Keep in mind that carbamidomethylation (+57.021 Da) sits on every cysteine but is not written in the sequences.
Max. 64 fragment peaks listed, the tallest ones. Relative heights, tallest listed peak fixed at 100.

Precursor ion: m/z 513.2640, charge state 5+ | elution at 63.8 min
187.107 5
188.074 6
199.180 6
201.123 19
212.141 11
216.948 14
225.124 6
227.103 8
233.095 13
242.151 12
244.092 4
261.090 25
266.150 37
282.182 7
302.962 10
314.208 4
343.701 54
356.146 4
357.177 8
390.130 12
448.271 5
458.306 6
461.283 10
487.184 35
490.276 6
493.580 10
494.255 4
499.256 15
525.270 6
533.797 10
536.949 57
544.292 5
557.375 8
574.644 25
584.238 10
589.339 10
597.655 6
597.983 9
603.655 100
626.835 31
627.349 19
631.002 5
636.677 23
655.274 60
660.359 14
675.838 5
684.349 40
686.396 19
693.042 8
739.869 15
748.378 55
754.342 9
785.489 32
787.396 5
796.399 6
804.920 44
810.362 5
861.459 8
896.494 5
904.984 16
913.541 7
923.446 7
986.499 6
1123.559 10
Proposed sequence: MEEPPAVSLLQDWSRHPQGTKR
Certainty: 0.99
Modifications: none
Molecular formula: C111H176N34O34S
Theoretical neutral mass: 2561.2809 Da
Bonds covered: 16 of 21
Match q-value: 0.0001
Peak annotations:
187.107,int VS
201.123,int SL
227.103,int EP
233.095,a2
242.151,int LQ
244.092,int QD
261.090,b2
266.150,int PPA
314.208,int SLL
343.701,y6(2+)
356.146,int EEP
357.177,int LQD
390.130,b3
461.283,y4
487.184,b4
490.276,y8(2+)
499.256,y12(3+)
533.797,y9(2+)
536.949,y13(3+)
574.644,y14(3+)
584.238,b5
589.339,y5
603.655,y15(3+)
626.835,y10(2+)
636.677,y16(3+)
655.274,b6
660.359,y17(3+)
675.838,y11-NH3(2+)
684.349,y11(2+)
686.396,y6
739.869,y12-NH3(2+)
748.378,y12(2+)
754.342,b7
804.920,y13(2+)
861.459,y14(2+)
904.984,y15(2+)

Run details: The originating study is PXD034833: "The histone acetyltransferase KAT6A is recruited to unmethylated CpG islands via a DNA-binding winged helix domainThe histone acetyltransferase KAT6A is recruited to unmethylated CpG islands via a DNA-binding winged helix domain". Sampled organism(s): Homo sapiens. Affinity purification–mass spectrometry to identify interaction partners of the histone acetyltransferase KAT6A. FLAG-HA-tagged wild-type KAT6A, a winged helix WH1 KQ-AA DNA-binding mutant and a FLAG-HA-GFP control were stably expressed in HEK293 cells and immunoprecipitated, in biological triplicates. Sample conditions: strain: HEK293; material: cells; extract: FLAG immunoprecipitation. Digestion enzyme: trypsin. Tandem mass spectra were obtained on Q Exactive HF by means of HCD fragmentation.